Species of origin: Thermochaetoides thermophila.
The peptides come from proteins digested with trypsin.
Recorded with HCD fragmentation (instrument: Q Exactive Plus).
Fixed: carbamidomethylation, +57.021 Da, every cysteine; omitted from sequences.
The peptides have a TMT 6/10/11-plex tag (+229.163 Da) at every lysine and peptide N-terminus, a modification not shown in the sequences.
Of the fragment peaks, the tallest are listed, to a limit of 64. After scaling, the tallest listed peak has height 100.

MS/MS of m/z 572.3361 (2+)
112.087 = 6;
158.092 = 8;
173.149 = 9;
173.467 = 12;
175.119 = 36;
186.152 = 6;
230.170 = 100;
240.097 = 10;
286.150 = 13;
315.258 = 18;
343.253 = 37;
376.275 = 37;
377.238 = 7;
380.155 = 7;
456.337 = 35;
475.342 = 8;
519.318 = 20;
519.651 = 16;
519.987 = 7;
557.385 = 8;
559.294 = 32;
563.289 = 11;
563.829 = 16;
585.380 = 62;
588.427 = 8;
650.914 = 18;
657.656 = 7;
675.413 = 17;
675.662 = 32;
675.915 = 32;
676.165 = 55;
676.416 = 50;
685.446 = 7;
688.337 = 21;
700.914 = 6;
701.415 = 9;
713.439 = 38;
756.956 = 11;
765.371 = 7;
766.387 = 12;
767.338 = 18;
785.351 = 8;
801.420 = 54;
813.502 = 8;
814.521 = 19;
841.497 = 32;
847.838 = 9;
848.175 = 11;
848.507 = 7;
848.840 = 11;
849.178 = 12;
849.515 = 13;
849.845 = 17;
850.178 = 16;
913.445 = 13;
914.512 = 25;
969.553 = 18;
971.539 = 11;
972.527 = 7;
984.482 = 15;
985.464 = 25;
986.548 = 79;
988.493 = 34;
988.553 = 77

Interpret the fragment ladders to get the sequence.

The 2+ precursor at m/z 572.3361 corresponds to a neutral mass of 1142.658 Da.

y ions read from the C-terminal end; the starting point is water plus a proton (19.018):
y1 175.119: +156.101 = R
y ion 559.294: +384.175 = an unread stretch
y ion 688.337: +129.043 = E
y ion 801.420: +113.083 = L/I
Whole peptide (MH+) minus the last y ion: 342.24 = L/I with the terminal +229.16

The b ions, taken from the N-terminus, build up from a proton (1.007):
b1 343.253: +342.246 = L/I with the terminal +229.16
b2 456.337: +113.084 = L/I
b3 585.380: +129.043 = E
b4 713.439: +128.059 = Q
b5 841.497: +128.058 = Q
b6 969.553: +128.056 = Q
From the last b ion to the whole peptide (MH+, less water): 156.10 = R

The matched sequence, LLEQQQR, has a theoretical mass of 1142.661 Da. Caveat: nothing in these steps tells L from I.

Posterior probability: 0.99
Peaks accounted for: 112.087 R-17 immonium | 158.092 y1-17 | 175.119 y1 | 230.170 tag ion | 286.150 y2-17 | 315.258 a1 | 343.253 b1 | 456.337 b2 | 557.385 a3 | 559.294 y4 | 563.829 precursor-17(2+) | 585.380 b3 | 685.446 a4 | 688.337 y5 | 713.439 b4 | 801.420 y6 | 813.502 a5 | 841.497 b5 | 969.553 b6